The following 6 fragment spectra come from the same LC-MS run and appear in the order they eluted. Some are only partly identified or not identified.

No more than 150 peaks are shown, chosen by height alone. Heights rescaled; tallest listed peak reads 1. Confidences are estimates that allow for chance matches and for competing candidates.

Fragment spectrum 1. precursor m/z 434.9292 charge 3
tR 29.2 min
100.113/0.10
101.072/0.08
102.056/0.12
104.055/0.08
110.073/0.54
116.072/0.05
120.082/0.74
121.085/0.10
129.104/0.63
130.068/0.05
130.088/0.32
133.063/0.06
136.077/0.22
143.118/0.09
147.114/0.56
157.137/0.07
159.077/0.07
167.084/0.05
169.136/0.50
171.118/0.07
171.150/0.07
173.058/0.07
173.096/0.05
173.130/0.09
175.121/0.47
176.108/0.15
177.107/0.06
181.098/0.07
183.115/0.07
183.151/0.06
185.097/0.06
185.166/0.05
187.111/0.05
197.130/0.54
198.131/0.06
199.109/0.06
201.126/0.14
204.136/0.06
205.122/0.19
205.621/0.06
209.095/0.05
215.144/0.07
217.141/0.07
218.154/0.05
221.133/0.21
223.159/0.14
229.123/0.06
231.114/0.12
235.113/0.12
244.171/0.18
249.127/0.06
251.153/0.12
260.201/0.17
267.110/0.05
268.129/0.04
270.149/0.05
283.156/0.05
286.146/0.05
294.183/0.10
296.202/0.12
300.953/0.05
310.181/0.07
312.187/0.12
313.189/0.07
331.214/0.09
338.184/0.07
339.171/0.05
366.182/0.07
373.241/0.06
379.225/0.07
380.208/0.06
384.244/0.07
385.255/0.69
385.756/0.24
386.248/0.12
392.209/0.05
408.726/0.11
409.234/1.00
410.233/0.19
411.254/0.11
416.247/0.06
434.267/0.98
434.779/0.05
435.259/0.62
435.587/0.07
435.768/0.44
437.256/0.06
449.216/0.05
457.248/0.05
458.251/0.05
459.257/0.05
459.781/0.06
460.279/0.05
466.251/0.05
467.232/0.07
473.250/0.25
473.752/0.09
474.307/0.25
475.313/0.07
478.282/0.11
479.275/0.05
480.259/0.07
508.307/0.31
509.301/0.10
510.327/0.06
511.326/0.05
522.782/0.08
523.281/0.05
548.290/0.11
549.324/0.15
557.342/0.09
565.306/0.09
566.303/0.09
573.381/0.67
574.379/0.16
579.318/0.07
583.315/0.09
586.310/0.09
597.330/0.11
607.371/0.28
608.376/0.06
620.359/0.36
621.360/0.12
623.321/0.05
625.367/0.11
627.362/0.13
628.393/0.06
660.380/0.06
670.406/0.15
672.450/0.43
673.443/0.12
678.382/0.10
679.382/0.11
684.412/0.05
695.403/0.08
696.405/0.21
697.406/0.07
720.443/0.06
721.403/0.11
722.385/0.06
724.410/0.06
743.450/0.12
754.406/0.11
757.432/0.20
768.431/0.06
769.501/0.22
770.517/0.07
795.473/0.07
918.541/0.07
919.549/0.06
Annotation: y1 +R at 175.12 | y2 +H at 312.19 | y3 +P at 409.23 | y3++ at 205.12 | y4 +V at 508.31 | y5 +V at 607.37 | y6 +L at 720.44 | y7++ +T at 411.25 | y8 +P at 918.54 | y8++ at 459.78 | b2 +VP at 197.13 | b6 at 583.32 | b7 +L at 696.41 | b8 +V at 795.47 | y3-NH3 at 392.21 | b6-H2O at 565.31 | b7-H2O at 678.38 | a2 at 169.14 | internal-VVP at 296.20 | internal-PSTPTL at 597.33 | Imm-H at 110.07 | b2 iso1 at 198.13 | y3++ iso1 at 205.62 | y8++ iso1 at 460.28 | y5 iso1 at 608.38 | b7 iso1 at 697.41 | y8 iso1 at 919.55
Rank 1: VPSTPTLVVPHR (0.99)
PTMs: none; Organism: Homo sapiens; Precursor neutral mass: 1301.766 Da

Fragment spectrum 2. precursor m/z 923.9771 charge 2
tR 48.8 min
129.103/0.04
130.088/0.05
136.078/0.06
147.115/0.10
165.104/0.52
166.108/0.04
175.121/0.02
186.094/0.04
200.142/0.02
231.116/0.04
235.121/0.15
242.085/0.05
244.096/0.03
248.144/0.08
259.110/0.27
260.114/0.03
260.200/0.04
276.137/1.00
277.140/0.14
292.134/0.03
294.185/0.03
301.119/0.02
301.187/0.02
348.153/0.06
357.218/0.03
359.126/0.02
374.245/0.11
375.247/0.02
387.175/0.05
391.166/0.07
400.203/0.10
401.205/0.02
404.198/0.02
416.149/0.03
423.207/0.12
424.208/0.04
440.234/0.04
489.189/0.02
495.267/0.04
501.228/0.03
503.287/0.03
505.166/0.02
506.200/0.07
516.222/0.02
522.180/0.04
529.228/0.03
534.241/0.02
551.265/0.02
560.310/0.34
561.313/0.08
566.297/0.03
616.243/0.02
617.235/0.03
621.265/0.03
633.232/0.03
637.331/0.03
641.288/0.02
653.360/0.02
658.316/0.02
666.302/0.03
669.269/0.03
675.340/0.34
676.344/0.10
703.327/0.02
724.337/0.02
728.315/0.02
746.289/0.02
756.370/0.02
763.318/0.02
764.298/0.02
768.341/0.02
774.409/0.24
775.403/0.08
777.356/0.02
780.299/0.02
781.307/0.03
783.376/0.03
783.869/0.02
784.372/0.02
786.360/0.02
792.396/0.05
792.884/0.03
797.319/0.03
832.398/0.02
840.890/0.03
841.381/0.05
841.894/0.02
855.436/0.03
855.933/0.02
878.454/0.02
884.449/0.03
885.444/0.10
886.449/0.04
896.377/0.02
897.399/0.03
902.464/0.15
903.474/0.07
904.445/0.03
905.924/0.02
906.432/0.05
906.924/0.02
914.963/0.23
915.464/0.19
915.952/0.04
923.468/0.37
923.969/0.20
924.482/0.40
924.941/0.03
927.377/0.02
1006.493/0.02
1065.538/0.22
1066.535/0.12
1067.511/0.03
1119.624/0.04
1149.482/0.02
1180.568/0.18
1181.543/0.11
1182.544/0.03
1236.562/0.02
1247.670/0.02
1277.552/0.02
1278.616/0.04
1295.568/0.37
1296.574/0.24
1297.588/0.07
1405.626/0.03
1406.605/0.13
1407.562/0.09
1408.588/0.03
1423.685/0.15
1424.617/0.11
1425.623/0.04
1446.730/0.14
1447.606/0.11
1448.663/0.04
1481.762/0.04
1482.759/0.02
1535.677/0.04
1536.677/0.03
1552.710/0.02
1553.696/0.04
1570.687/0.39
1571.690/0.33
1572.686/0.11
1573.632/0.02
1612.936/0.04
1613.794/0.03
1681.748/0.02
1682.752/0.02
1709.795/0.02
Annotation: y1 +K at 147.12 | y2 +F at 294.19 | y4 +SN at 495.27 | y5 +A at 566.30 | y6 +A at 637.33 | y10 at 1119.62 | y10++ at 560.31 | y11 +Q at 1247.67 | y13 +AY at 1481.76 | y15++ +PM at 855.44 | b2 +HP at 235.12 | b6 at 728.32 | y1-H2O at 129.10 | y1-NH3 at 130.09 | b3-H2O at 348.15 | b9-NH3 at 1065.54 | prec-H2O++ at 914.96 | prec++ at 923.97 | Imm-Y at 136.08 | y15++ iso1 at 855.93 | prec-H2O++ iso1 at 915.46 | b9-NH3 iso1 at 1066.54 | y13 iso1 at 1482.76
Rank 1: HPMAYQLQLQAASNFK (0.98)
PTMs: none; Organism: Homo sapiens; Precursor neutral mass: 1845.940 Da

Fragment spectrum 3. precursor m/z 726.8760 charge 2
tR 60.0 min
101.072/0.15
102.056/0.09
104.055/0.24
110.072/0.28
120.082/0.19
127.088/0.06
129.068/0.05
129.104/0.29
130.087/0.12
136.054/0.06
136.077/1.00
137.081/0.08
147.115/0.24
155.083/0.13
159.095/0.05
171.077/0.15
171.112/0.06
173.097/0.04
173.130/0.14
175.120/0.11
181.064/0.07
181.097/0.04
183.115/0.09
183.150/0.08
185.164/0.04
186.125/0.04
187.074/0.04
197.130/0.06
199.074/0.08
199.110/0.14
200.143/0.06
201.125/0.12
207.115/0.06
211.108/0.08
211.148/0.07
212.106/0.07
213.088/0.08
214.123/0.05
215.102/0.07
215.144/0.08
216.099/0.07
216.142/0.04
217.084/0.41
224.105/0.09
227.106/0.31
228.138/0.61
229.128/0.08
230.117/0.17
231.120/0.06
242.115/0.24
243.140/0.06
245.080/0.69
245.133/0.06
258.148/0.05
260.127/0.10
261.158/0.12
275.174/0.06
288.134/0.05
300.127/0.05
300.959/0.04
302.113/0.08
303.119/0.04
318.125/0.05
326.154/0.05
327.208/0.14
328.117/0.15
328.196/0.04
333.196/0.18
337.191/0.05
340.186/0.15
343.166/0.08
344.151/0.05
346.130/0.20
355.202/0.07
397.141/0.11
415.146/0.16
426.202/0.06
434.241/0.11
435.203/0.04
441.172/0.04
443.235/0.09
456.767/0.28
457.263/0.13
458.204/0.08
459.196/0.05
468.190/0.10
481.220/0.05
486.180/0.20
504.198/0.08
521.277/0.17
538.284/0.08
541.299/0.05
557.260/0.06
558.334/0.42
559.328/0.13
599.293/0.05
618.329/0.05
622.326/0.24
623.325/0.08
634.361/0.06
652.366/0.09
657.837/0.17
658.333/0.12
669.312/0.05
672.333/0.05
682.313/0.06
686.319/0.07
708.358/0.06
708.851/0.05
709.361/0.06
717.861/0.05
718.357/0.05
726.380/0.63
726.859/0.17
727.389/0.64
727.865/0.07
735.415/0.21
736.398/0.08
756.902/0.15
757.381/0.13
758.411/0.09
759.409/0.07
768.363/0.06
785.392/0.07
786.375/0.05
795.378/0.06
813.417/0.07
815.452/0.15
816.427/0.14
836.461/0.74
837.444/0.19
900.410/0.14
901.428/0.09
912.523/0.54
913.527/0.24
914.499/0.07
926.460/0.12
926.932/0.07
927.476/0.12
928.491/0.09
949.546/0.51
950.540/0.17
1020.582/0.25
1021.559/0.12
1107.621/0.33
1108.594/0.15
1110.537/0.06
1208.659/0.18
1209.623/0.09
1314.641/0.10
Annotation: y1 +K at 147.12 | y2 +W at 333.20 | y3 +T at 434.24 | y4 +S at 521.28 | y5 +T at 622.33 | y6 +L at 735.42 | y7 +T at 836.46 | y8 +I at 949.55 | y9 +A at 1020.58 | y10 +S at 1107.62 | y11 +T at 1208.66 | b2 +DE at 245.08 | b3 +T at 346.13 | b5 +SA at 504.20 | y1-H2O at 129.10 | y1-NH3 at 130.09 | b3-H2O at 328.12 | b4-H2O at 415.15 | b5-H2O at 486.18 | b8-H2O at 813.42 | a2 at 217.08 | prec-H2O++ at 717.86 | internal-TSA-H2O at 242.12 | internal-TSA at 260.13 | Imm-E at 102.06 | Imm-W at 159.10 | y5 iso1 at 623.33 | prec-H2O++ iso1 at 718.36
Rank 1: DETSAITLTSTWK (0.99)
PTMs: none; Organism: Homo sapiens; Precursor neutral mass: 1451.737 Da

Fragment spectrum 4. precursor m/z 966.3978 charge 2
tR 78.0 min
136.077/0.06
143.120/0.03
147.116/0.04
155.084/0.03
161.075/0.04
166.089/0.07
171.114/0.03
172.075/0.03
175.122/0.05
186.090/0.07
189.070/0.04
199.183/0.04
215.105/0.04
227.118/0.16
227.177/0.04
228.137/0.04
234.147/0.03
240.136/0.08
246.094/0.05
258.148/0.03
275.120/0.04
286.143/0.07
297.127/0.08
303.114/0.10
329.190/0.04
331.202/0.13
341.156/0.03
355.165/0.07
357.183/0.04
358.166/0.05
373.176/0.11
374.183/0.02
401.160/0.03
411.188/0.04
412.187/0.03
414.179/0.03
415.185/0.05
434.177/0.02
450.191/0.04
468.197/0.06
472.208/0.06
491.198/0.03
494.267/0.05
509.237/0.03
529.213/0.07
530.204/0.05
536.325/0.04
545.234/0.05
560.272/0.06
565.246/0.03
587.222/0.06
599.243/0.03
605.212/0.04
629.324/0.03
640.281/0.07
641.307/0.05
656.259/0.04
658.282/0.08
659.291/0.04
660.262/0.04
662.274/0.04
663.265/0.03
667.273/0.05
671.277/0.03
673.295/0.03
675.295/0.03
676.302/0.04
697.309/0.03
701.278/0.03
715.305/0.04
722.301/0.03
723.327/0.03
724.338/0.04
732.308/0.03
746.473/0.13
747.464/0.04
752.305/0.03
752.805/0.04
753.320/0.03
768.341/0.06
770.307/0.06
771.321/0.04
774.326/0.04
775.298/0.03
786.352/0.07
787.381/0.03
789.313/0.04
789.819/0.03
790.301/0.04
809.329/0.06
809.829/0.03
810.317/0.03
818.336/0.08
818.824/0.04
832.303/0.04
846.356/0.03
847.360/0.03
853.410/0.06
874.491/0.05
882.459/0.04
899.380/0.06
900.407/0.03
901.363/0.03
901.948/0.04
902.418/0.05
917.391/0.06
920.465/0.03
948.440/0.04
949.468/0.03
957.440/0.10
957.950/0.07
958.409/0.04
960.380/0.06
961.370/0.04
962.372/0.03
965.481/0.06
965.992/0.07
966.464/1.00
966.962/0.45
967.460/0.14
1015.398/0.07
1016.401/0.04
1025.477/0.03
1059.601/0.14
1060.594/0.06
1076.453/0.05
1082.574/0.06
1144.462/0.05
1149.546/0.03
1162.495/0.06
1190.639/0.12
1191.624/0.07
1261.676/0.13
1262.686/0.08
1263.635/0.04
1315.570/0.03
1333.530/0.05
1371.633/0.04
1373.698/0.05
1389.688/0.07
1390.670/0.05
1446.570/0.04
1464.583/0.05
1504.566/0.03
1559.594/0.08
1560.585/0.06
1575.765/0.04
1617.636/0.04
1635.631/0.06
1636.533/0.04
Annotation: y1 +F at 166.09 | y2 +M at 297.13 | y5 +GGG at 468.20 | y6 +M at 599.24 | y7 +G at 656.26 | y9 +GG at 770.31 | y12 +GGM at 1015.40 | y18 at 1559.59 | b2 +EK at 258.15 | b3 +D at 373.18 | b6 +PGM at 658.28 | b7 +G at 715.31 | b8 +A at 786.35 | b9 +M at 917.39 | b12 +GGM at 1162.50 | b15 +GGG at 1333.53 | b15++ at 667.27 | b16 +M at 1464.58 | b19 +GGG at 1635.63 | b19++ at 818.34 | b2-H2O at 240.14 | b3-H2O at 355.17 | b5-H2O at 509.24 | b6-H2O at 640.28 | b7-H2O at 697.31 | b8-H2O at 768.34 | b9-H2O at 899.38 | b12-H2O at 1144.46 | b16-H2O at 1446.57 | b17-NH3 at 1504.57 | b17-H2O++ at 752.31 | b17-NH3++ at 752.81 | b19-H2O at 1617.64 | b19-H2O++ at 809.33 | internal-GMG at 246.09 | internal-GGMG at 303.11 | b6 iso1 at 659.29 | b19-H2O++ iso1 at 809.83 | y12 iso1 at 1016.40 | y18 iso1 at 1560.59
Rank 1: EKDPGMGAMGGMGGGMGGGMF (0.99)
PTMs: none; Organism: Homo sapiens; Precursor neutral mass: 1930.781 Da

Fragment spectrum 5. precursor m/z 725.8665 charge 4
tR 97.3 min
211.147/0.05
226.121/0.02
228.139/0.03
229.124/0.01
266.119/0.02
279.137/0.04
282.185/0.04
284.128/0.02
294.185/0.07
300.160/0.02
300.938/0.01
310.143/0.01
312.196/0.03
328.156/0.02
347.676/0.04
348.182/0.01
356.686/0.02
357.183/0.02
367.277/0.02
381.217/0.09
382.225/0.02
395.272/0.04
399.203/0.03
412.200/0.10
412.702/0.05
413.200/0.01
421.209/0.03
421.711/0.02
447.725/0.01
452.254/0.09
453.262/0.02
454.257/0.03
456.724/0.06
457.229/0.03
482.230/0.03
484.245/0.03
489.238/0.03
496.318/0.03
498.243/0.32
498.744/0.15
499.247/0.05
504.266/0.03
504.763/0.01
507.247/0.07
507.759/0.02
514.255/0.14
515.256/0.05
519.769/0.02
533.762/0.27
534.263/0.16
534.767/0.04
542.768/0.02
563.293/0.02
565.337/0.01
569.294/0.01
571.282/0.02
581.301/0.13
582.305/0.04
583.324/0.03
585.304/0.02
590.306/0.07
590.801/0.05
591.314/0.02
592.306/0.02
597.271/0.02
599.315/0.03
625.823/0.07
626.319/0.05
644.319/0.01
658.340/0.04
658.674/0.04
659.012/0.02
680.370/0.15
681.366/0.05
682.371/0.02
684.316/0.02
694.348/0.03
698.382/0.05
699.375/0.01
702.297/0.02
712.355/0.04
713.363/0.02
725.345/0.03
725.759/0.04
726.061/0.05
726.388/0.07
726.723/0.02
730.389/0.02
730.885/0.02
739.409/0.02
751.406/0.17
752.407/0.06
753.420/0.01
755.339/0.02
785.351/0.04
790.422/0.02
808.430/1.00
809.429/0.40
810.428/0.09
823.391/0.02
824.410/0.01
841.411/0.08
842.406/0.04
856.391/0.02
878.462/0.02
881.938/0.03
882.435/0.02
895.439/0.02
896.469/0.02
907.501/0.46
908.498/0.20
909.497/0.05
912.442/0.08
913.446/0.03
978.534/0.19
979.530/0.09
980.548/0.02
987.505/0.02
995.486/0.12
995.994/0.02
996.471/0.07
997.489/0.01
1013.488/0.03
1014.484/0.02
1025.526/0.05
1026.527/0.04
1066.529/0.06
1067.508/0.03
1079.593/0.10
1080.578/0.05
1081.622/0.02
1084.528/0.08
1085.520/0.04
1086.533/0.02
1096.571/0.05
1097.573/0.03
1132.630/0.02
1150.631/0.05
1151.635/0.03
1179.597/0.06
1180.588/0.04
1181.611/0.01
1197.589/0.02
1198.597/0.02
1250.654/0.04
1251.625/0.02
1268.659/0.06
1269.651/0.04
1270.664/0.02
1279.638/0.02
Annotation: no ion series assigned
Rank 1: no confident match
Precursor neutral mass: 2899.437 Da

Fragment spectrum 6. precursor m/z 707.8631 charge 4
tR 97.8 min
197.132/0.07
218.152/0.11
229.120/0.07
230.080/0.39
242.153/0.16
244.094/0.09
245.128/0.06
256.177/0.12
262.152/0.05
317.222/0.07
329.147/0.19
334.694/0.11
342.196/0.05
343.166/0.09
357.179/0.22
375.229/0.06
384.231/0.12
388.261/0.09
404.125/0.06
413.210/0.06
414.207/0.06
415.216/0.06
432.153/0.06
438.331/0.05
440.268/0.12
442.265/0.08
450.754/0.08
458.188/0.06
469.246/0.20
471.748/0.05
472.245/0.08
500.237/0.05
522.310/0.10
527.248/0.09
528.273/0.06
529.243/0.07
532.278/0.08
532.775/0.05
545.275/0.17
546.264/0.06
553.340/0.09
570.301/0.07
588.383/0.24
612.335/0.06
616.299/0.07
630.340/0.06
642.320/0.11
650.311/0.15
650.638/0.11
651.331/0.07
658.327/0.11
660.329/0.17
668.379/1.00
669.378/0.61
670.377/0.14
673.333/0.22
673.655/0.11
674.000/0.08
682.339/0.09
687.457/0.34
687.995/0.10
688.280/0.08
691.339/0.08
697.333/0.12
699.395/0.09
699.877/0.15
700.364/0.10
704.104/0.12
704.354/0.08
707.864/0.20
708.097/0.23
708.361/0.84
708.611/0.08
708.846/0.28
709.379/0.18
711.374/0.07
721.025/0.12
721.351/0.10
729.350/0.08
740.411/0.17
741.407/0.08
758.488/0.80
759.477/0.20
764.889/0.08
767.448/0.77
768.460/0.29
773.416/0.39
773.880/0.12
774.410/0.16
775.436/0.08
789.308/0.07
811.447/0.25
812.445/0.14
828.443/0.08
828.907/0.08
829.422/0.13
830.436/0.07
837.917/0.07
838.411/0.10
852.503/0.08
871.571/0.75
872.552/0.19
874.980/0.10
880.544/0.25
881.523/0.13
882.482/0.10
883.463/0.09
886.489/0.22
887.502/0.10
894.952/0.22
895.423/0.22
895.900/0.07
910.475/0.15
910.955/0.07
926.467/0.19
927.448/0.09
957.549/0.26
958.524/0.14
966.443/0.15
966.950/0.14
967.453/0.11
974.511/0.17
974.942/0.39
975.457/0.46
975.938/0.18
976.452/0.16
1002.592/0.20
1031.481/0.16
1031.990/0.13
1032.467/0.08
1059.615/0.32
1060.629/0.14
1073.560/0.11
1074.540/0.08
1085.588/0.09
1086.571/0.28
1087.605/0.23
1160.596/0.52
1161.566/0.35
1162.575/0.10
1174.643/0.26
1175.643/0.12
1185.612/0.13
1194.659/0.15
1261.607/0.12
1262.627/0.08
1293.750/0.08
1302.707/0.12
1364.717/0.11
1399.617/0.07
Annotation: y2 +SR at 262.15 | y4 +FL at 522.31 | y6 +AF at 740.41 | y7 +A at 811.45 | y8 +D at 926.47 | y9++ +H at 532.28 | y10 +P at 1160.60 | y14++ at 837.92 | y15++ +N at 894.95 | y16++ +C[+57.0215] at 974.94 | y16+++ at 650.31 | y17++ +L at 1031.48 | y17+++ at 688.00 | y18+++ +V at 721.03 | b2 +RV at 256.18 | b4 +PS at 440.27 | b5 +I at 553.34 | b6 +D at 668.38 | b6++ at 334.69 | b7 +V at 767.45 | b7++ at 384.23 | b8 +L at 880.54 | b11++ +C[+57.0215]NE at 642.32 | b15++ at 883.46 | b17+++ +HD at 673.33 | y2-NH3 at 245.13 | y12-NH3++ at 691.34 | y13-NH3++ at 764.89 | y14-H2O++ at 828.91 | y16-NH3++ at 966.44 | b7-H2O++ at 375.23 | prec++++ at 707.86 | internal-C[+57.0215]NE at 404.13 | internal-PSID at 413.21 | y9++ iso1 at 532.78 | b6 iso1 at 669.38 | b6 iso2 at 670.38 | y7 iso1 at 812.45 | y16-NH3++ iso1 at 966.95 | y16-NH3++ iso2 at 967.45 | y17++ iso1 at 1031.99
Rank 1: RVPSIDVLC[+57.0215]NEFHTPHDAAFFLSR (0.99)
PTMs: carbamidomethylation on C9; Organism: Homo sapiens; Precursor neutral mass: 2827.423 Da

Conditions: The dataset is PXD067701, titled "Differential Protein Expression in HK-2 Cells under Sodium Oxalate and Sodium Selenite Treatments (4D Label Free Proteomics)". The sample originates from Homo sapiens. Human proximal tubular HK-2 cells were exposed to sodium oxalate (with sodium selenite also studied) to investigate oxalate-induced injury and ferroptosis by label-free proteomics. These runs hold untreated HK-2 cells and sodium oxalate-treated cells, three replicates each. Recorded for this sample: strain: HK-2; material: cells; treatment: sodium oxalate. The protease here was trypsin. Acquisition: HCD on Q Exactive.